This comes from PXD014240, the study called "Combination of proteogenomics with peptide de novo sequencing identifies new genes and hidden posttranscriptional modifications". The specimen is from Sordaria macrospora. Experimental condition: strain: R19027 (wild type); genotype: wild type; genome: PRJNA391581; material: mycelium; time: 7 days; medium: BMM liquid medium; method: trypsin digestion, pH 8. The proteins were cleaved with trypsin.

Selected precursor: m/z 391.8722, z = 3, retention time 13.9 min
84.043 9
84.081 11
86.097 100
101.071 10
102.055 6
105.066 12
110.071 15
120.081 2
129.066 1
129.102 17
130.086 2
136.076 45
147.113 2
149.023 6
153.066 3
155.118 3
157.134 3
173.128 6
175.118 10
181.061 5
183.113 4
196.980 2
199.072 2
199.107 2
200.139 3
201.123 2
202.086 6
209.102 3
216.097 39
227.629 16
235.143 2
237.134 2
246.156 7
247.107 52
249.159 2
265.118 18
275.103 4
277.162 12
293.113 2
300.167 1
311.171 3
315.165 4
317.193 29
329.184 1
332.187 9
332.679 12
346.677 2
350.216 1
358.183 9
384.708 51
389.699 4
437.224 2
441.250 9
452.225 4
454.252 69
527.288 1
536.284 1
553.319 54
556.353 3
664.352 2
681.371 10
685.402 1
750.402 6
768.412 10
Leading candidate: EYLSQVHAAR (confident, 99%)
Modified residues: none | Calculated monoisotopic mass: 1172.5938 Da | Precursor mass error: +0.8 ppm | Matched intensity: 77% | Backbone bonds with an ion: 8 of 9 | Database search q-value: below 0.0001 | Protein match: D-lactate dehydrogenase (SMACR_01464, A0A8S8ZUD3) | Position in protein: 14-23 | Organism: Sordaria macrospora | Order taken from the database: E1-Y2
Ion assignments:
| m/z | ion |
|---|---|
| 84.04 | imm(E-H2O) |
| 86.10 | imm(L/I) |
| 101.07 | imm(Q) |
| 102.06 | a_1 |
| 110.07 | imm(H) |
| 136.08 | imm(Y) |
| 173.13 | int. LS-CO |
| 175.12 | y_1 |
| 183.11 | int. LS-H2O |
| 201.12 | int. LS |
| 209.10 | int. HA |
| 216.10 | int. SQ |
| 227.63 | y_4++ |
| 237.13 | int. VH |
| 246.16 | y_2 |
| 265.12 | a_2 |
| 275.10 | b_2-H2O |
| 277.16 | y_5++ |
| 293.11 | b_2 |
| 300.17 | y_3-NH3 |
| 315.17 | int. SQV |
| 317.19 | y_3 |
| 332.68 | y_6-NH3++ |
| 384.71 | y_7++ |
| 437.22 | y_4-NH3 |
| 441.25 | y_8++ |
| 452.23 | int. SQVH |
| 454.25 | y_4 |
| 553.32 | y_5 |
| 664.35 | y_6-NH3 |
| 681.37 | y_6 |
| 750.40 | y_7-H2O |
| 768.41 | y_7 |